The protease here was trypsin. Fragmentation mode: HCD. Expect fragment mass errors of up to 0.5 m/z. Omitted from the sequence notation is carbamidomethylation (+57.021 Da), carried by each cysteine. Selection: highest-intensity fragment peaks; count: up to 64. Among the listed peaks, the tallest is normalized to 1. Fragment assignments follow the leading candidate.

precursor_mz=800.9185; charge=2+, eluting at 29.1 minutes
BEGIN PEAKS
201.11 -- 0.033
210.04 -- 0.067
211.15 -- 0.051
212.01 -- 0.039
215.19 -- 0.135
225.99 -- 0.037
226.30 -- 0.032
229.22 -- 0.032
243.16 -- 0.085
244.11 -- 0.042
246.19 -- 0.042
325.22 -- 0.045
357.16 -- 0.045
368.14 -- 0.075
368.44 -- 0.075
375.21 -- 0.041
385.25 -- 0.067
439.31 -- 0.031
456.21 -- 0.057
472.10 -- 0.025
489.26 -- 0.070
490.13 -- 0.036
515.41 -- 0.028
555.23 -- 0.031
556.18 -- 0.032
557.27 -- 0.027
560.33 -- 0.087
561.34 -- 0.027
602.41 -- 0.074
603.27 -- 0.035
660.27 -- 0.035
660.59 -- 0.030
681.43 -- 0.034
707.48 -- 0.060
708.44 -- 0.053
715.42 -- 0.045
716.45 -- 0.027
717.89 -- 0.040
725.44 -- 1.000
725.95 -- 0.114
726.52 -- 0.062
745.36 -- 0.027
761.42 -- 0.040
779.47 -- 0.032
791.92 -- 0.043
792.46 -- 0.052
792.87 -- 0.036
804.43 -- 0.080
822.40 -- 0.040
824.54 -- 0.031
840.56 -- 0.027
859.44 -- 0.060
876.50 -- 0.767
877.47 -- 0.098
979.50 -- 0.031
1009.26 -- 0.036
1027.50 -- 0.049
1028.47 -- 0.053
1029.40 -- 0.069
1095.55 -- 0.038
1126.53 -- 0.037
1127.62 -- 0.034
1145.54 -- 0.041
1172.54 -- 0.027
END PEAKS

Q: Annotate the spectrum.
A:
385.25 → y3
456.21 → y4
725.44 → y7
840.56 → y8
229.22 → b2
357.16 → b3
761.42 → b6
876.50 → b7
1145.54 → b10
368.14 → y3-NH3
439.31 → y4-NH3
707.48 → y7-H2O
822.40 → y8-H2O
979.50 → y9-NH3
859.44 → b7-NH3
1027.50 → b9-NH3
201.11 → a2
877.47 → b7 13C

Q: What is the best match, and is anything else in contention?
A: MPQTFRDPATAPLR - confident

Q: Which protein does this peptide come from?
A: Dual specificity tyrosine-phosphorylation-regulated kinase 1A (DYRK1A, Q13627), residues 81 to 94.